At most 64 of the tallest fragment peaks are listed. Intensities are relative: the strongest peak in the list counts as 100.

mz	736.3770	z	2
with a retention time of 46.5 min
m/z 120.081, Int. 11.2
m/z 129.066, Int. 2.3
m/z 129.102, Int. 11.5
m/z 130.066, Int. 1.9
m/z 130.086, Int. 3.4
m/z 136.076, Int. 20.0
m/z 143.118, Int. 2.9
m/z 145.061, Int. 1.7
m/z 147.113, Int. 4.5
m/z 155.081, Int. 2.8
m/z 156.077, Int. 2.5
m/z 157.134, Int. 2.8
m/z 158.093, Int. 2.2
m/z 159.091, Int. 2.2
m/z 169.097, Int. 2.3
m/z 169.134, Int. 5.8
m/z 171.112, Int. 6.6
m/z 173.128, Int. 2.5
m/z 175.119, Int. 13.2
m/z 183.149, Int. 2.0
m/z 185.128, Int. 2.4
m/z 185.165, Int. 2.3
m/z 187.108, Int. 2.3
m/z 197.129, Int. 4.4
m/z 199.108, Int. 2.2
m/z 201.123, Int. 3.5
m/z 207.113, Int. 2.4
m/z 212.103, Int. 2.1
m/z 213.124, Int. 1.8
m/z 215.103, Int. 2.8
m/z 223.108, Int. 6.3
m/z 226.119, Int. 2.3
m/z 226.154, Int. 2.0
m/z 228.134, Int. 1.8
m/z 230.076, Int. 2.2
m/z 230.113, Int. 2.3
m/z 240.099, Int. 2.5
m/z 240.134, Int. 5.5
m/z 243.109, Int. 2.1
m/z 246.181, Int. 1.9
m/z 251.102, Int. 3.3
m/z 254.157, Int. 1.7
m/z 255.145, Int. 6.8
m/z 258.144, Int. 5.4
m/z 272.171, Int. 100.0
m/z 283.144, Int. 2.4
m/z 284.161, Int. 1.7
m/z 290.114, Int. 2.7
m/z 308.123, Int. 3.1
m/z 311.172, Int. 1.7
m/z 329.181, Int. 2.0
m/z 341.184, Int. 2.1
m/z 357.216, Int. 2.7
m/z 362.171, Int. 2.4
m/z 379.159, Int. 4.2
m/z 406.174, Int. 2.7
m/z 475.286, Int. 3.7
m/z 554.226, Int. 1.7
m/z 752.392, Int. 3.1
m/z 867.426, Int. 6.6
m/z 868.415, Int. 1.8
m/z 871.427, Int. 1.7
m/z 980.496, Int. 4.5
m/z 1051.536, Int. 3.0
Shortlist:
1. LGSYALDNYTQVK (very high, 99%)
Mods: none | Backbone bonds with an ion: 9 of 12 | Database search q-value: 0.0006 | Peptide ends: one end was not made by the enzyme
Explained peaks: 129.102 is y1-18; 130.086 is y1-17; 136.076 is immonium Y; 143.118 is a2; 147.113 is y1; 171.112 is b2; 240.134 is b3-18; 246.181 is y2; 258.144 is b3; 290.114 is int(GSY-18); 308.123 is int(GSY); 311.172 is int(TQV-18); 329.181 is int(TQV); 357.216 is y3-17; 379.159 is int(NYT); 475.286 is y4; 752.392 is y6; 867.426 is y7; 980.496 is y8; 1051.536 is y9

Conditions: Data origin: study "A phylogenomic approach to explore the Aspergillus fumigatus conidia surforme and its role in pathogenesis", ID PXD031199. Sample conditions: material: conidial surface peptides (trypsin shaving); medium: potato dextrose agar. Protease used: trypsin. The peptides were measured on Q Exactive HF.